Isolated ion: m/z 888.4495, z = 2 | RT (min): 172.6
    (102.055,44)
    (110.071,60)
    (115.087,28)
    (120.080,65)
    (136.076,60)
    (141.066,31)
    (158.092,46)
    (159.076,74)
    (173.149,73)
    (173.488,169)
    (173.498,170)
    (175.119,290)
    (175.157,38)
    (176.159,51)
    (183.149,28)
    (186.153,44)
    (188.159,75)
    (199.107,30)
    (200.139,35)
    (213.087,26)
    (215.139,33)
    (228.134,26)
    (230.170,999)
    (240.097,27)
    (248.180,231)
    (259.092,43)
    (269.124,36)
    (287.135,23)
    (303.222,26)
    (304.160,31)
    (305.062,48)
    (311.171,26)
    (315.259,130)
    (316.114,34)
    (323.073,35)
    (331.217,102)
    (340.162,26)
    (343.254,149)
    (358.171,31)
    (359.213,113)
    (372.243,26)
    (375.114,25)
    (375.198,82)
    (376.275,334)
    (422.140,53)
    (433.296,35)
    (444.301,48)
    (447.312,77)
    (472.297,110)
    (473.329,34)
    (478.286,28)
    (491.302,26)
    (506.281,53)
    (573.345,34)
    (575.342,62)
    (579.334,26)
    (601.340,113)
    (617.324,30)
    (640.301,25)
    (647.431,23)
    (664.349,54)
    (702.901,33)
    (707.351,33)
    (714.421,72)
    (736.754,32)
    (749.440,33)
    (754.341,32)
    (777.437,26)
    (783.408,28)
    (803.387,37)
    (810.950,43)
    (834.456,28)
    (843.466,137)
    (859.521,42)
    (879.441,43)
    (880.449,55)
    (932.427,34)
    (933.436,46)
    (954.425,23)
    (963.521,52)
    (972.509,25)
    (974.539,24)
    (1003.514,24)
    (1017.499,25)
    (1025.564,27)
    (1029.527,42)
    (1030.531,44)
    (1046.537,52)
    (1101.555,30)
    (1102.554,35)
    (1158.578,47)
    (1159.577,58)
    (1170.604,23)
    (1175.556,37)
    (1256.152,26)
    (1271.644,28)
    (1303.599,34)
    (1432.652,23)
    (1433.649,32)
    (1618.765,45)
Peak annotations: 175.119 = y1 +R, 304.160 = y2 +E, 843.466 = y7, 972.509 = y8 +E, 1101.555 = y9 +E, 215.139 = b2 +TL, 933.436 = b8, 158.092 = y1-NH3, 287.135 = y2-NH3, 879.441 = precursor-H2O++, 102.055 = imm E, 1102.554 = y9 isotope
Putative peptide: TLSMIEEEIRAAQER - low, 40%

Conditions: Origin (species): Sus scrofa domesticus. Digestion enzyme: trypsin. Instrument: Orbitrap Fusion (fragmentation by HCD).